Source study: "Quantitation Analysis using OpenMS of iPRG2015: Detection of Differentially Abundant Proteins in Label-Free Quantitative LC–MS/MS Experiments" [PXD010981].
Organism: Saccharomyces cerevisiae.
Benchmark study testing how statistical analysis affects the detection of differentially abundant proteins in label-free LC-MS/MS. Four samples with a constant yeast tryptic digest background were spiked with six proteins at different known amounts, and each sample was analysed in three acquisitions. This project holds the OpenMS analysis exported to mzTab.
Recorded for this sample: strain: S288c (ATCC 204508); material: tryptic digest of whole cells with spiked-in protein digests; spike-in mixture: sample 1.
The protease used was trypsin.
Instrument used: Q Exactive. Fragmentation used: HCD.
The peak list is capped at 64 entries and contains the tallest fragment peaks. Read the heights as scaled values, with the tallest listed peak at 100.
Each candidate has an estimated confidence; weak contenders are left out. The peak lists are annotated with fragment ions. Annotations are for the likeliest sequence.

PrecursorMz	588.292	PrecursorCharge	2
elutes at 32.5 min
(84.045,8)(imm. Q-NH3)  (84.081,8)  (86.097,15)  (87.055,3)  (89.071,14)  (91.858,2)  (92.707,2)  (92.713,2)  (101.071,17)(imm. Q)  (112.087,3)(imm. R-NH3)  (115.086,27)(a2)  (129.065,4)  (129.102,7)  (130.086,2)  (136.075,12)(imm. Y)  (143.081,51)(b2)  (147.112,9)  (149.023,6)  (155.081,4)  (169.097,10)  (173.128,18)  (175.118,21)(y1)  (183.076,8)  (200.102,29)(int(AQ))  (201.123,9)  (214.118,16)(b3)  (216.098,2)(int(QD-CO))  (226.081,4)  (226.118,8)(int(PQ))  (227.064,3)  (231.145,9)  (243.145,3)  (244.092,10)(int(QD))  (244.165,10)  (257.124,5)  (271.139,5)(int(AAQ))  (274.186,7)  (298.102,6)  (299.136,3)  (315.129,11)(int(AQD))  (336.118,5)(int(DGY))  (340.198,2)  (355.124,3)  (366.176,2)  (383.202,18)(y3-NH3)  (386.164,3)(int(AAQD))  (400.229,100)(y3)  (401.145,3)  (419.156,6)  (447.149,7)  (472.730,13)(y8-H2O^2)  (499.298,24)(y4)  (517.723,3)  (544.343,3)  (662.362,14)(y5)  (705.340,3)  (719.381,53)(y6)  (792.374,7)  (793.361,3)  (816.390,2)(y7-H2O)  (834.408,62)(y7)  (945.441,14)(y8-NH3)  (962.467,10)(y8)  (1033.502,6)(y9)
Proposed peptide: AAAQDGYVPQR
Reliability: very high, 99%
Other contenders: -
Modifications: none; Chemical formula: C50H78N16O17; Calculated mass: 1174.5731 Da; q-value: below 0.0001; Source protein: Transcription elongation factor SPT5 (SPT5, P27692); Protein positions: 266-276; Organism: Saccharomyces cerevisiae; Precursor neutral mass: 1174.569 Da